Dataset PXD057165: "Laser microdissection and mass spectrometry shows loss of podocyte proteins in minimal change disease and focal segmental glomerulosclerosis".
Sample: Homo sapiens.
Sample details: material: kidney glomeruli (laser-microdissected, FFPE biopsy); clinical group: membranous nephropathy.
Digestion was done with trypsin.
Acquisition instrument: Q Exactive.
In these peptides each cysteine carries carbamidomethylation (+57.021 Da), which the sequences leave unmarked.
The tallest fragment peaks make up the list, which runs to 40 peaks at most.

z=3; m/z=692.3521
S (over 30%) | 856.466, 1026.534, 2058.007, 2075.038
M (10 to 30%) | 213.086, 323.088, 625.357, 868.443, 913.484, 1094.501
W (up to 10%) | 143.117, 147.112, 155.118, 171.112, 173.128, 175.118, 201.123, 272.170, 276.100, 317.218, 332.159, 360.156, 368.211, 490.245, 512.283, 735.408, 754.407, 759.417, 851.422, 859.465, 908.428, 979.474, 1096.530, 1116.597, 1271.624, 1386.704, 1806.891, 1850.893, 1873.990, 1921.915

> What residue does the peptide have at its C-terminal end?
It is lysine (K).

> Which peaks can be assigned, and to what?
m/z 147.112: y1
m/z 155.118: b1
m/z 317.218: y3
m/z 368.211: y6^2
m/z 490.245: y8^2
m/z 512.283: b5
m/z 625.357: b6
m/z 735.408: y6
m/z 754.407: b7
m/z 851.422: b8-17
m/z 868.443: b8
m/z 908.428: b16^2
m/z 979.474: y8
m/z 1094.501: y9
m/z 2075.038: prec

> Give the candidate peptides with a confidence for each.
(+26)-KAGTQIENIDEDFRDGLK
Estimated confidence: good

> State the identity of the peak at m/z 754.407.
Ion: b7. m/z: 754.407. Corresponds to the first 7 residues (KAGTQIE), charge 1+.

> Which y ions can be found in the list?
y1, y3, y6, y8 and y9.